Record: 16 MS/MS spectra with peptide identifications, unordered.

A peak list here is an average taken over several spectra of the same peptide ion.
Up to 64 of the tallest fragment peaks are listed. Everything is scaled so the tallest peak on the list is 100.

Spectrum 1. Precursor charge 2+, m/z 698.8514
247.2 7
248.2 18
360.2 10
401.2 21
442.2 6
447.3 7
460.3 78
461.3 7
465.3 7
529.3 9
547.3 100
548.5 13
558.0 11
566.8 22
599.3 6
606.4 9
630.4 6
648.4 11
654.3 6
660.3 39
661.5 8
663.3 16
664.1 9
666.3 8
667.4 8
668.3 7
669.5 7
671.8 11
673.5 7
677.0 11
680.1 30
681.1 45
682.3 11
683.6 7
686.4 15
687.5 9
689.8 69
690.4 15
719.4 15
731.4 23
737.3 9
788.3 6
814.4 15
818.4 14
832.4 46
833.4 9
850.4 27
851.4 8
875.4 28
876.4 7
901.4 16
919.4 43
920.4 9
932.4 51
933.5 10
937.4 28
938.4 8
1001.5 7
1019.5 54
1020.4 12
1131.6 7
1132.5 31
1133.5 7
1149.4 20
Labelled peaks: 248.2 y2; 460.3 y4; 547.3 y5; 660.3 y6; 731.4 y7; 818.4 y8; 875.4 y9; 932.4 y10; 1019.5 y11; 1132.5 y12; 566.8 y12(2+); 465.3 b4; 666.3 b7; 737.3 b8; 850.4 b9; 937.4 b10; 1149.4 b12; 442.2 y4-18; 529.3 y5-18; 1001.5 y11-18; 247.2 b2-18; 360.2 b3-18; 447.3 b4-18; 719.4 b8-18; 832.4 b9-18; 919.4 b10-18; 1131.6 b12-18; 689.8 p-18(2+); 461.3 y4 13C; 833.4 b9-18 13C; 851.4 b9 13C; 876.4 y9 13C; 920.4 b10-18 13C; 933.5 y10 13C; 938.4 b10 13C; 1020.4 y11 13C; 1133.5 y12 13C
ID: YTLSGGSALSPDTK
How sure: 0.99
Alternatives: none

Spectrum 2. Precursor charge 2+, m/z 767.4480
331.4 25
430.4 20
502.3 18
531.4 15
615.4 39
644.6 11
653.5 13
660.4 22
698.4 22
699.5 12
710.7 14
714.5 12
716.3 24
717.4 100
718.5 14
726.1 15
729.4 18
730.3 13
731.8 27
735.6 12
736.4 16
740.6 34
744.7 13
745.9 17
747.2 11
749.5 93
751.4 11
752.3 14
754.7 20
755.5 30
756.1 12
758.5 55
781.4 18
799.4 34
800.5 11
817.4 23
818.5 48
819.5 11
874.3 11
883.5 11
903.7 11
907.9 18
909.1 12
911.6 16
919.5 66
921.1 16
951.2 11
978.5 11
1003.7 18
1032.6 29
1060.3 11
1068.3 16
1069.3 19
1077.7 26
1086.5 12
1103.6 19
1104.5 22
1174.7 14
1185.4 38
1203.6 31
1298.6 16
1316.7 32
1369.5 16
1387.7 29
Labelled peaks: 331.4 y3; 430.4 y4; 531.4 y5; 660.4 y6; 717.4 y7; 818.5 y8; 919.5 y9; 1032.6 y10; 1103.6 y11; 1174.7 y12; 644.6 y13(2+); 502.3 b5; 615.4 b6; 716.3 b7; 817.4 b8; 874.3 b9; 1003.7 b10; 1104.5 b11; 1203.6 b12; 1316.7 b13; 1387.7 b14; 698.4 b7-18; 799.4 b8-18; 1298.6 b13-18; 1086.5 b11-18 or y11-17; 758.5 p-18(2+); 699.5 b7-18 13C; 718.5 y7 13C; 800.5 b8-18 13C; 819.5 y8 13C
ID: VFIAALTTGETVLAK
How sure: 0.99
Alternatives: none

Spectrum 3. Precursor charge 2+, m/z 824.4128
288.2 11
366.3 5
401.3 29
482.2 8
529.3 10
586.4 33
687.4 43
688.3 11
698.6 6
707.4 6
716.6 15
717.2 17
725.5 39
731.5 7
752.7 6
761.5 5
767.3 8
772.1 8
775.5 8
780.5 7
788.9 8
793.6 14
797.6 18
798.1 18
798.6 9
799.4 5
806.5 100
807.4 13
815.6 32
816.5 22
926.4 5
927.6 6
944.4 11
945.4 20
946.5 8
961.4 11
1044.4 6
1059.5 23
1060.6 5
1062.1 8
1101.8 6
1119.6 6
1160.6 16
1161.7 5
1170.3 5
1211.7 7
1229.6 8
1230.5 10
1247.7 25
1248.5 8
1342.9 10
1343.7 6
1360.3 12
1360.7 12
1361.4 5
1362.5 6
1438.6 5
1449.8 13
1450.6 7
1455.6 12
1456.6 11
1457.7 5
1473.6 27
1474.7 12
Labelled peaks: 288.2 y2; 529.3 y4; 586.4 y5; 687.4 y6; 945.4 y8; 1059.5 y9; 1160.6 y10; 1362.5 y12; 1449.8 y13; 725.5 y13(2+); 961.4 b9; 1119.6 b11; 1360.7 b13; 1473.6 b14; 927.6 y8-18; 716.6 y13-18(2+); 944.4 b9-17; 1044.4 b10-18; 1455.6 b14-18; 401.3 y3 or b4; 1230.5 b12-17 or y11-17; 1247.7 y11 or b12; 815.6 p-18(2+); 688.3 y6 13C; 946.5 y8 13C; 1060.6 y9 13C; 1161.7 y10 13C; 1456.6 b14-18 13C; 1474.7 b14 13C
ID: VVSDSTNEETGQLIR
How sure: 0.99
Alternatives: none

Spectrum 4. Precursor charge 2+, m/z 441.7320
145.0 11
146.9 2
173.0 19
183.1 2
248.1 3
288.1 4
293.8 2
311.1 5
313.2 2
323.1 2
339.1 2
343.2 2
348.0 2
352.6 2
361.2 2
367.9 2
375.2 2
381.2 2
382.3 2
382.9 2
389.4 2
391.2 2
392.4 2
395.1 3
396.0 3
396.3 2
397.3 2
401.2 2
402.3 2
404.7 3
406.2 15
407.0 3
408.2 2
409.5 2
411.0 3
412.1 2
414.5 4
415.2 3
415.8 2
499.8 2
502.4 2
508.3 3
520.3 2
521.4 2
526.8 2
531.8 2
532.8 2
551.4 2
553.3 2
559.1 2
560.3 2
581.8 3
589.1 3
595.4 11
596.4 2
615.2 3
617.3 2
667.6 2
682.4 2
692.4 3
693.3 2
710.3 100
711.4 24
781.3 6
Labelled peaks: 248.1 y2; 361.2 y3; 508.3 y4; 595.4 y5; 710.3 y6; 781.3 y7; 173.0 b2; 288.1 b3; 375.2 b4; 343.2 y3-18; 692.4 y6-18; 145.0 a2; 596.4 y5 13C; 711.4 y6 13C
ID: TADSFITK
How sure: 0.99
Alternatives: none

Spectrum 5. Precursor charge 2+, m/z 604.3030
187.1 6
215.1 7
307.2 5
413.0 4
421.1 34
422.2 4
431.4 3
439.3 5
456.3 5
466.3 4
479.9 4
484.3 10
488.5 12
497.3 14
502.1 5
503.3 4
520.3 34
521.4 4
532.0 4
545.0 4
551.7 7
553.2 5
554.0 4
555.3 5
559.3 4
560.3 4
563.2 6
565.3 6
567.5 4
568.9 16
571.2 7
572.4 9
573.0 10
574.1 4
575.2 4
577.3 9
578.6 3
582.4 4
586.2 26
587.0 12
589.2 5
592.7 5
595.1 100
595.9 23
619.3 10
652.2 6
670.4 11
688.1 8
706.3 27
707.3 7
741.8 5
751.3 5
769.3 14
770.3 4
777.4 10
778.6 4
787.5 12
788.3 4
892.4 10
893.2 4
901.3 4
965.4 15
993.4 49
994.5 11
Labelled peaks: 307.2 y2; 421.1 y3; 520.3 y4; 619.3 y5; 706.3 y6; 777.4 y7; 892.4 y8; 993.4 y9; 497.3 y9(2+); 215.1 b2; 589.2 b6; 787.5 b8; 484.3 b5-18; 571.2 b6-18; 670.4 b7-18; 769.3 b8-18; 187.1 a2; 595.1 p-18(2+); 422.2 y3 13C; 521.4 y4 13C; 707.3 y6 13C; 770.3 b8-18 13C; 778.6 y7 13C; 994.5 y9 13C
ID: TLTDASVVNC(+57.02)K
How sure: 0.99
Alternatives: none

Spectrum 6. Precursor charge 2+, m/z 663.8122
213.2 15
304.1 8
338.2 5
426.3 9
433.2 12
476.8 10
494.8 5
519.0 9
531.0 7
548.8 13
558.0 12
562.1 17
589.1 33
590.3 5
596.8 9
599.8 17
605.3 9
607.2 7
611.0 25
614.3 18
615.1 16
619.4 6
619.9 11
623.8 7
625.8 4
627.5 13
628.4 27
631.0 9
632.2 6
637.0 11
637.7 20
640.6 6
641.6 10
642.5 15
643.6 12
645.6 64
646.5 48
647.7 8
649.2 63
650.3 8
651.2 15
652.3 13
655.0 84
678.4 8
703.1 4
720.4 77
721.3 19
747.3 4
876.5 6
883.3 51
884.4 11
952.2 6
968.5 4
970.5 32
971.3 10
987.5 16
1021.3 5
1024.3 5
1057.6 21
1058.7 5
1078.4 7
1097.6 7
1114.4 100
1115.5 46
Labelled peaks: 304.1 y2; 433.2 y3; 562.1 y4; 649.2 y5; 720.4 y6; 883.3 y7; 970.5 y8; 1057.6 y9; 1114.4 y10; 558.0 y10(2+); 614.3 y11(2+); 213.2 b2; 607.2 b6; 678.4 b7; 426.3 b5-18; 747.3 b8-18; 876.5 b9-18; 655.0 p-18(2+); 650.3 y5 13C; 721.3 y6 13C; 884.4 y7 13C; 1058.7 y9 13C; 1115.5 y10 13C
ID: VLGSSYASEEER
How sure: 0.99
Alternatives: none

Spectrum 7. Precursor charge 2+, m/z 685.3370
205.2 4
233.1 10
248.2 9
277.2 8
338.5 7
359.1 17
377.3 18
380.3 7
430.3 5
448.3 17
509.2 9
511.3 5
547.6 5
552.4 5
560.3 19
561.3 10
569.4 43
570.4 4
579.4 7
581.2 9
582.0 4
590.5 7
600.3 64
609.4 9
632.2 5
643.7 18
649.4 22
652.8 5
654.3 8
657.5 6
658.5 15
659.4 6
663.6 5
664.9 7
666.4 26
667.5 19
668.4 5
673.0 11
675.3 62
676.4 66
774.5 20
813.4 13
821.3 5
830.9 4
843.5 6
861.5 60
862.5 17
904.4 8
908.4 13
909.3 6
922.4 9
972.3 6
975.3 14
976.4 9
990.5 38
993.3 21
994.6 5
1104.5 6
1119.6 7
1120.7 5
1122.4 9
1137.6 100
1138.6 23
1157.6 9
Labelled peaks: 248.2 y2; 377.3 y3; 448.3 y4; 561.3 y5; 675.3 y6; 774.5 y7; 861.5 y8; 990.5 y9; 1137.6 y10; 569.4 y10(2+); 233.1 b2; 380.3 b3; 509.2 b4; 922.4 b8; 1122.4 b10; 430.3 y4-18; 657.5 y6-18; 843.5 y8-18; 1119.6 y10-18; 560.3 y10-18(2+); 904.4 b8-18; 1104.5 b10-18; 205.2 a2; 676.4 p-18(2+); 862.5 y8 13C; 1120.7 y10-18 13C; 1138.6 y10 13C
ID: TMFESVNLAETK
How sure: 0.99
Alternatives: none

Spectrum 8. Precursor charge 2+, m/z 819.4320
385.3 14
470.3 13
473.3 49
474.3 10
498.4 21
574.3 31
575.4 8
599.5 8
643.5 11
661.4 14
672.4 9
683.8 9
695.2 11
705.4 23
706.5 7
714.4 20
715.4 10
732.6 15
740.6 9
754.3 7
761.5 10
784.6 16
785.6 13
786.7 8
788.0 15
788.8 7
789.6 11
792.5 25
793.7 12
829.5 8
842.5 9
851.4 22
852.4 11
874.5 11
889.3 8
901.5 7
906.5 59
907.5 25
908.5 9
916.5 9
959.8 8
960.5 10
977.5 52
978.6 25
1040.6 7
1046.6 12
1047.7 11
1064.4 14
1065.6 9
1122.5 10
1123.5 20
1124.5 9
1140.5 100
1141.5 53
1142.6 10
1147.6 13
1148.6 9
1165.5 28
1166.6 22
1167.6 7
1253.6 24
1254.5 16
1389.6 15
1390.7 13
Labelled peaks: 473.3 y5; 574.3 y6; 705.4 y7; 792.5 y8; 906.5 y9; 977.5 y10; 1140.5 y11; 1253.6 y12; 740.6 y14(2+); 385.3 b4; 498.4 b5; 661.4 b6; 732.6 b7; 1165.5 b11; 960.5 y10-17; 1123.5 y11-17; 643.5 b6-18; 714.4 b7-18; 829.5 b8-17; 916.5 b9-17; 1046.6 b10-18; 1147.6 b11-18; 470.3 a5; 474.3 y5 13C; 575.4 y6 13C; 706.5 y7 13C; 715.4 b7-18 13C; 907.5 y9 13C; 978.6 y10 13C; 1124.5 y11-17 13C; 1141.5 y11 13C; 1166.6 b11 13C; 1254.5 y12 13C
ID: TGILIYANSMTPSAAK
How sure: 0.99
Alternatives: none

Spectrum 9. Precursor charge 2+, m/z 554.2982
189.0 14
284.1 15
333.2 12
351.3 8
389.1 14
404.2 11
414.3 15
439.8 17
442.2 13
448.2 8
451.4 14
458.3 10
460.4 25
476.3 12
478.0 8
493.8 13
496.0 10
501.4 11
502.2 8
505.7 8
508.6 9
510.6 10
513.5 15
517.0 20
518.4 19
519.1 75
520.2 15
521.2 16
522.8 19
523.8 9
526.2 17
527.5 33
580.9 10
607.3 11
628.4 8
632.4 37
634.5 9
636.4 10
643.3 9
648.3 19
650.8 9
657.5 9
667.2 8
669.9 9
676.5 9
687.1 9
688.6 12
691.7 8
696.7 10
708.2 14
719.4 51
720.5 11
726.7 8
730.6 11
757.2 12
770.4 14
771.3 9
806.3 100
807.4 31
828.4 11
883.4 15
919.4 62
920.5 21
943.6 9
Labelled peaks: 333.2 y3; 404.2 y4; 519.1 y5; 632.4 y6; 719.4 y7; 806.3 y8; 919.4 y9; 460.4 y9(2+); 189.0 b2; 389.1 b4; 476.3 b5; 284.1 b3-18; 757.2 b8-18; 448.2 a5; 520.2 y5 13C; 720.5 y7 13C; 807.4 y8 13C; 920.5 y9 13C
ID: STLSSIDASVK
How sure: 0.99
Alternatives: none

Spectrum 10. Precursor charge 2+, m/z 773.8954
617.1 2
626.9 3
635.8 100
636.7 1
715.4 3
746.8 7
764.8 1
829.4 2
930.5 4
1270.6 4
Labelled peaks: 715.4 y6; 829.4 y7; 930.5 y8; 1270.6 y11; 635.8 y11(2+); 626.9 y11-18(2+)
ID: YIPGWTNPIC(+57.02)IGR
How sure: 0.90
Alternatives: none

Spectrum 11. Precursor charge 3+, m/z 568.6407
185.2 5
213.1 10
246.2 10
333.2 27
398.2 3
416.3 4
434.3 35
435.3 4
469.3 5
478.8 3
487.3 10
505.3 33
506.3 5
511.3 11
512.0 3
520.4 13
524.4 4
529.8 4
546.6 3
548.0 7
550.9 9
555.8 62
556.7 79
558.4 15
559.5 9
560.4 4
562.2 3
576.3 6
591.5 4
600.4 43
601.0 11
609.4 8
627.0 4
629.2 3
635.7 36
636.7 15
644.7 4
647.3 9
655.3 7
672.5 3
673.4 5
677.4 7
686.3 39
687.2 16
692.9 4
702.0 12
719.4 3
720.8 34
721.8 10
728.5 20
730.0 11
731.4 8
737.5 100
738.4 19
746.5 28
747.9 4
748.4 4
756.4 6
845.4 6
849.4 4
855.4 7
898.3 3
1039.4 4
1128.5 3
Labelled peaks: 246.2 y2; 333.2 y3; 434.3 y4; 505.3 y5; 576.3 y6; 647.3 y7; 748.4 y8; 849.4 y9; 746.5 y16(2+); 213.1 b2; 398.2 b5; 469.3 b6; 655.3 b7; 756.4 b8; 855.4 b9; 478.8 b10(2+); 1128.5 b12; 600.4 b13(2+); 635.7 b14(2+); 686.3 b15(2+); 730.0 b16(2+); 487.3 y5-18; 558.4 y6-18; 731.4 y8-17; 609.4 y12-18(2+); 673.4 y14-18(2+); 702.0 y15-18(2+); 737.5 y16-18(2+); 520.4 b11-18(2+); 555.8 b12-18(2+); 627.0 b14-18(2+); 677.4 b15-18(2+); 720.8 b16-18(2+); 185.2 a2; 728.5 a8; 435.3 y4 13C; 506.3 y5 13C
ID: VLAGGAWTVTTAAATSAR
How sure: 0.99
Alternatives: none

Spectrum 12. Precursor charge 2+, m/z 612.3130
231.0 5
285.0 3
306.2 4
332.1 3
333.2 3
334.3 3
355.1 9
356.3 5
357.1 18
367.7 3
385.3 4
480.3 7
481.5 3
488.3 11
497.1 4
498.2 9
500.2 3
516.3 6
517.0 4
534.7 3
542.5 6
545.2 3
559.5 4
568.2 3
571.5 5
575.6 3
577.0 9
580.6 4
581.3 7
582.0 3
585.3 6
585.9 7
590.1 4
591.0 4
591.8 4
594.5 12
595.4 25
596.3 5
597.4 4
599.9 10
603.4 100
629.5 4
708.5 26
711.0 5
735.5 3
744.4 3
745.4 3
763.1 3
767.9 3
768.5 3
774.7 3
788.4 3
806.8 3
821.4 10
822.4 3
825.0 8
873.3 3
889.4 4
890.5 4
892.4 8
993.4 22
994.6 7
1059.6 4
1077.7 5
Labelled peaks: 333.2 y3; 480.3 y4; 595.4 y5; 708.5 y6; 355.1 y6(2+); 821.4 y7; 892.4 y8; 993.4 y9; 231.0 b2; 332.1 b3; 516.3 b5; 629.5 b6; 744.4 b7; 1077.7 b10; 385.3 b4-18; 498.2 b5-18; 1059.6 b10-18; 488.3 a5 or y9-18(2+); 603.4 p-18(2+); 596.3 y5 13C; 822.4 y7 13C; 994.6 y9 13C
ID: TETALLDM(+15.99)SVK
How sure: 0.99
Alternatives: none

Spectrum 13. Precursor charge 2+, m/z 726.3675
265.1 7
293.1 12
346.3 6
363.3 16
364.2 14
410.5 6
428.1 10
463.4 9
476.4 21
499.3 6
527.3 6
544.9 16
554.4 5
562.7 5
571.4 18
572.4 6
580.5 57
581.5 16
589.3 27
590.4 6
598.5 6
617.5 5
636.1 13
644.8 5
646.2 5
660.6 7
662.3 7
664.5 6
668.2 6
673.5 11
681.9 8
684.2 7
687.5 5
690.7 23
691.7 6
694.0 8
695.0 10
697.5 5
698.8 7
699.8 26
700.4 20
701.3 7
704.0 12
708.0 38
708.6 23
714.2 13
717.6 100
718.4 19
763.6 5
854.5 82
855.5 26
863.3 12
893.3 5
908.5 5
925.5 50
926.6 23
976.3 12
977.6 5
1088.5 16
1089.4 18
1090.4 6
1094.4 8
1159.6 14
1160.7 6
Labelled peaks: 363.3 y3; 476.4 y4; 589.3 y5; 854.5 y7; 428.1 y7(2+); 925.5 y8; 463.4 y8(2+); 1088.5 y9; 544.9 y9(2+); 1159.6 y10; 580.5 y10(2+); 644.8 y11(2+); 293.1 b2; 527.3 b4; 863.3 b7; 976.3 b8; 1089.4 b9; 700.4 y6-17; 908.5 y8-17; 265.1 a2; 499.3 a4; 571.4 y5-18 or y10-18(2+); 590.4 y5 13C; 701.3 y6-17 13C; 855.5 y7 13C; 926.6 y8 13C; 1090.4 b9 13C; 1160.7 y10 13C
ID: YEAYAHQLLTSR
How sure: 0.99
Alternatives: none

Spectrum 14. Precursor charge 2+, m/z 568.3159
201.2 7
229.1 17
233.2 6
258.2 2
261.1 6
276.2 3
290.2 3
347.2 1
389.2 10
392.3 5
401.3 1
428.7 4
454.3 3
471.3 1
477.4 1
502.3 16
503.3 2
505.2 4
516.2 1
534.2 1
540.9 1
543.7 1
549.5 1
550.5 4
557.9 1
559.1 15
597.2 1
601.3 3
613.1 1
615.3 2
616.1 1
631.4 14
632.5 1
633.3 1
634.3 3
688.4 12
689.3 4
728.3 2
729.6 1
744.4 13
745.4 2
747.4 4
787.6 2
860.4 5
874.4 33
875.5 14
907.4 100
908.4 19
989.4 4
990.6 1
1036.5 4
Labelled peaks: 276.2 y2; 389.2 y3; 502.3 y4; 631.4 y5; 744.4 y6; 907.4 y7; 454.3 y7(2+); 1036.5 y8; 229.1 b2; 392.3 b3; 505.2 b4; 634.3 b5; 747.4 b6; 860.4 b7; 989.4 b8; 201.2 a2; 559.1 p-18(2+); 503.3 y4 13C; 632.5 y5 13C; 745.4 y6 13C; 908.4 y7 13C; 990.6 b8 13C
ID: VEYLELLEK
How sure: 0.99
Alternatives: none

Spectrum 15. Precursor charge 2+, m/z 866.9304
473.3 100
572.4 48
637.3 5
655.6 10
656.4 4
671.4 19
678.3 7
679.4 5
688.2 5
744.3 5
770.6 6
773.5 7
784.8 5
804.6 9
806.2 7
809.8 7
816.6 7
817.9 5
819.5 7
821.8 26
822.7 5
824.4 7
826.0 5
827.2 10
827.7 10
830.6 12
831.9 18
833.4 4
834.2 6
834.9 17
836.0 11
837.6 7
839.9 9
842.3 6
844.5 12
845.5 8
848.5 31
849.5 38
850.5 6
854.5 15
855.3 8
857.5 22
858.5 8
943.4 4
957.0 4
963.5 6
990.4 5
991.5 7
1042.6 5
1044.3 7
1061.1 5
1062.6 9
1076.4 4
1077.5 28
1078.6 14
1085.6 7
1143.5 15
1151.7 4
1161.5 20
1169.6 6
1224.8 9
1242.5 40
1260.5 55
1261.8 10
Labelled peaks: 473.3 y4; 572.4 y5; 671.4 y6; 770.6 y7; 827.7 y8; 1085.6 y10; 816.6 y15(2+); 963.5 b9; 1062.6 b10; 1161.5 b11; 1260.5 b12; 1143.5 b11-18; 1242.5 b12-18
ID: TSISC(+57.02)VEEGVVVPNSR
How sure: 0.99
Alternatives: none

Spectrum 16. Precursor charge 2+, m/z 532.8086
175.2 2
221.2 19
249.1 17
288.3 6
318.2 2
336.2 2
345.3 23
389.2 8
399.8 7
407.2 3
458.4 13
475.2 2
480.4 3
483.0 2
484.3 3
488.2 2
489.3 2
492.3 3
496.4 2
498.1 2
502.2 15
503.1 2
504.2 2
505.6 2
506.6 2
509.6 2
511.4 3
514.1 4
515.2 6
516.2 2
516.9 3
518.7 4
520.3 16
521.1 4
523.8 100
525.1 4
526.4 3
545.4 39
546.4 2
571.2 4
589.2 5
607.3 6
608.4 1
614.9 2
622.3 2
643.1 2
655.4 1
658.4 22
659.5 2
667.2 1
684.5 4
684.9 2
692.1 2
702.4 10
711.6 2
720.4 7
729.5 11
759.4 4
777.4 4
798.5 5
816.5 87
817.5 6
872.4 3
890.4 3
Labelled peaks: 175.2 y1; 288.3 y2; 345.3 y3; 458.4 y4; 545.4 y5; 658.4 y6; 729.5 y7; 816.5 y8; 249.1 b2; 336.2 b3; 407.2 b4; 520.3 b5; 607.3 b6; 720.4 b7; 777.4 b8; 798.5 y8-18; 318.2 b3-18; 389.2 b4-18; 502.2 b5-18; 702.4 b7-18; 759.4 b8-18; 221.2 a2; 492.3 a5; 523.8 p-18(2+); 503.1 b5-18 13C; 546.4 y5 13C; 608.4 b6 13C; 659.5 y6 13C; 817.5 y8 13C
ID: TFSAISLGLR
How sure: 0.99
Alternatives: none

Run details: Sample species: Schizosaccharomyces pombe. The experiment used CID for fragmentation. The fragment scans are low resolution (about ±0.5 m/z).